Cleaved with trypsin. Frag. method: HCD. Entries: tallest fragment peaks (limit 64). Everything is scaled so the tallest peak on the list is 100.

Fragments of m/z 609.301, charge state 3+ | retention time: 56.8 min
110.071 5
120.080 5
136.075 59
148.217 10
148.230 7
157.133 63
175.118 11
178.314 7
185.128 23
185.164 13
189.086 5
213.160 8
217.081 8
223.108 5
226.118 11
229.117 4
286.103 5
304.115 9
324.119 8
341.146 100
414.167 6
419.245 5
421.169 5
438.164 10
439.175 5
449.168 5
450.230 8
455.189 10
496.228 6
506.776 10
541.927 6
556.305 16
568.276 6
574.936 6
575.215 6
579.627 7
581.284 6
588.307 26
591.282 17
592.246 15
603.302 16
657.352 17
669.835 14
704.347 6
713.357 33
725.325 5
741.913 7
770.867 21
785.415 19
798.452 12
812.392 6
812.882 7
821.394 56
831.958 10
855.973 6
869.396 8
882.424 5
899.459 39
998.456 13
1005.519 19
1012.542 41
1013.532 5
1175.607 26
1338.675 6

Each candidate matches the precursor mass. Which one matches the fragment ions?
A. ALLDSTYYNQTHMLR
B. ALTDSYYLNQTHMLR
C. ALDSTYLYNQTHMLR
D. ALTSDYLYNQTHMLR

Option B.

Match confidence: 0.99
Fragment annotation: 175.12: y1, 419.25: y3, 556.31: y4, 657.35: y5, 785.42: y6, 899.46: y7, 450.23: y7++, 1012.54: y8, 506.78: y8++, 1175.61: y9, 588.31: y9++, 1338.68: y10, 669.84: y10++, 713.36: y11++, 770.87: y12++, 821.39: y13++, 185.13: b2, 882.42: y7-NH3, 704.35: y11-H2O++, 812.39: y13-H2O++, 812.88: y13-NH3++, 157.13: a2, 603.30: parent-H2O+++, 189.09: int(TD-CO), 217.08: int(TD), 286.10: int(TDS-H2O), 304.12: int(TDS), 414.17: int(SYY), 110.07: imm. H, 136.08: imm. Y